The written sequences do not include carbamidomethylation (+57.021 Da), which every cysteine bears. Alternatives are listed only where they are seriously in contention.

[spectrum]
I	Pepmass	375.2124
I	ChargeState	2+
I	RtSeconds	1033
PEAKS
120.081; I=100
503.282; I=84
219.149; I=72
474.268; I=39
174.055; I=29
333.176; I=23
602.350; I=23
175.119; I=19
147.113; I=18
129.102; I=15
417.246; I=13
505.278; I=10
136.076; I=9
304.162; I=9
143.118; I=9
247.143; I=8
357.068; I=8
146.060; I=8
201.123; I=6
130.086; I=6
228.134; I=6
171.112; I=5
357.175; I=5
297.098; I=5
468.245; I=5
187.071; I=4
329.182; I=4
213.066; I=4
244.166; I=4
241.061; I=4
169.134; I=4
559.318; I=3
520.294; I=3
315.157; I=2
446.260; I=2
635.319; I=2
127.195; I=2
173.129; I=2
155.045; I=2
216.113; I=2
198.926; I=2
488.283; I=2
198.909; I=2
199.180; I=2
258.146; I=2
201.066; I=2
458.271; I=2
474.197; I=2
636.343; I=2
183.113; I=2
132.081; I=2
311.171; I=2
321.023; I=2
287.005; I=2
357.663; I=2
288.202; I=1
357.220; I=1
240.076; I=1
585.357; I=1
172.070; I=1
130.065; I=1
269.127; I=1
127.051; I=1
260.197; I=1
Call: FVGIGEK (99%)
Monoisotopic mass: 748.4119 Da
Bonds covered: 6 of 6
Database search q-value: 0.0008
Residues whose order the peaks leave open: none
Fragment ions: 120.081 [immonium F], 503.282 [y5], 219.149 [a2], 474.268 [b5], 333.176 [y3], 602.350 [y6], 147.113 [y1], 129.102 [y1-H2O], 417.246 [b4], 304.162 [b3], 143.118 [internal-GI-CO], 247.143 [b2], 130.086 [y1-NH3], 228.134 [internal-GIG], 171.112 [internal-GI], 357.175 [internal-GIGE], 187.071 [internal-GE], 446.260 [y4], 258.146 [y2-H2O]

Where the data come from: The peptides result from digestion with trypsin. Fragmentation: HCD.